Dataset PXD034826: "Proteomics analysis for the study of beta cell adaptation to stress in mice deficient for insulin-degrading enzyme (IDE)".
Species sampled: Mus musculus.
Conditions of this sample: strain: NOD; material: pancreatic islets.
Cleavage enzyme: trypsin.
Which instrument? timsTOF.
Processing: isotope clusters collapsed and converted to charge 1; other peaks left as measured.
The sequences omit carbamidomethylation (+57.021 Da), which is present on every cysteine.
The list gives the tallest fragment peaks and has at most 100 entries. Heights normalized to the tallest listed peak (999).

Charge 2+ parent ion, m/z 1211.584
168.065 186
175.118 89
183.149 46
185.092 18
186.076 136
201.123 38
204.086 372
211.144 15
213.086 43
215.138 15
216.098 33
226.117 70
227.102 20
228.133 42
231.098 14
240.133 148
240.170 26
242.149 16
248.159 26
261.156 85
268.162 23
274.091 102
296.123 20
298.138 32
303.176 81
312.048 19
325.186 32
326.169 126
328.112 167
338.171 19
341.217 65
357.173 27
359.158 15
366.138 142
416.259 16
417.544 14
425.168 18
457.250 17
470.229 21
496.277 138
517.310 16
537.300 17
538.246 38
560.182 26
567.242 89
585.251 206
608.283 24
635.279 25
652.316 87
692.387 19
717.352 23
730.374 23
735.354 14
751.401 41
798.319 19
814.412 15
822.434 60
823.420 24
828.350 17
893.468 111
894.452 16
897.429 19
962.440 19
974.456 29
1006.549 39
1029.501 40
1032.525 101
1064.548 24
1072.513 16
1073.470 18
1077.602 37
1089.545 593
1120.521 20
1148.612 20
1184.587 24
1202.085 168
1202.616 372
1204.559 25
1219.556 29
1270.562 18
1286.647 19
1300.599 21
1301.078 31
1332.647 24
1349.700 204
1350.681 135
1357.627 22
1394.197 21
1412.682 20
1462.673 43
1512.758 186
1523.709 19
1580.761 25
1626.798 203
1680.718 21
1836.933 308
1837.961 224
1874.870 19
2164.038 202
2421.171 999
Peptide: EKPDDPLNYFIGGCAGGLTLGAR picked at isotope +1 [0.90]
Modifications: only the fixed ones | Calculated monoisotopic mass: 2420.1794 Da | Intensity explained: 58% | Bond coverage: 13 of 22 | Residues the ladder does not order: E1-K2, P3-D4, P6-L7, G13-L18, G21-A22
Identified fragments: 175.118: y1 | 228.133: int(IGG) | 240.133: b2-H2O | 242.149: int(LGA) | 303.176: y3 | 325.186: int(PLN) | 326.169: int(DPL) | 328.112: int(PDD) | 338.171: b3-NH3 | 416.259: y4 | 425.168: int(PDDP) | 470.229: b4 | 517.310: y5 | 538.246: int(PDDPL) | 567.242: b5-H2O | 585.251: b5 | 1032.525: y11 | 1089.545: y12 | 1202.085: precursor-H2O++ | 1202.616: y13 | 1219.556: b10 | 1332.647: b11 | 1349.700: y14 | 1512.758: y15 | 1626.798: y16 | 1836.933: y18 | 2164.038: y21 | 2421.171: precursor